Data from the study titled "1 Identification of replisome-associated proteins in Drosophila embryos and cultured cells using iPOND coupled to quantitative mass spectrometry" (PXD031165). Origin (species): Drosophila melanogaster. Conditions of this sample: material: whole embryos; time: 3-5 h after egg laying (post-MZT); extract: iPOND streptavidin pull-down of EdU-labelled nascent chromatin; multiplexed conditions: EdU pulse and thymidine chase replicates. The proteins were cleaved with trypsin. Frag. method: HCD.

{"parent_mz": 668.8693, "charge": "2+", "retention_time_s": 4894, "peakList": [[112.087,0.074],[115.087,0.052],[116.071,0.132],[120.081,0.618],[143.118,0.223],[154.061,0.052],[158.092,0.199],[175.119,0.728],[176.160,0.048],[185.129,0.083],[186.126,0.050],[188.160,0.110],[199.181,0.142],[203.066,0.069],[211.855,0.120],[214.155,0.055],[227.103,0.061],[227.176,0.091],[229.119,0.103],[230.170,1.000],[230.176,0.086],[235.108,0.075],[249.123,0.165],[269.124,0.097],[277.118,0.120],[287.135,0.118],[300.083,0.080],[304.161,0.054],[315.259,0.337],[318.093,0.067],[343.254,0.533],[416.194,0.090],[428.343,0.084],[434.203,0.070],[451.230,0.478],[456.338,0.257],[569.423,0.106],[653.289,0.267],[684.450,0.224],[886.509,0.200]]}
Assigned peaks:
175.119,y1
304.161,y2
451.230,y3
653.289,y5
343.254,b1
456.338,b2
569.423,b3
684.450,b4
886.509,b6
158.092,y1-17
287.135,y2-17
434.203,y3-17
315.259,a1
428.343,a2
199.181,internal IL-28
203.066,internal DS
227.176,internal IL
229.119,internal LD
249.123,internal FE-28
277.118,internal FE
300.083,internal DSD-18
318.093,internal DSD
112.087,imm. R-17
120.081,imm. F
230.170,whole tag
First choice: [TMT6plex]-LILDSDFER
How sure: secure, 99%
Modifications: a TMT 6/10/11-plex tag on the N-terminus
Monoisotopic mass: 1335.7237 Da
Precursor mass error: +0.2 ppm
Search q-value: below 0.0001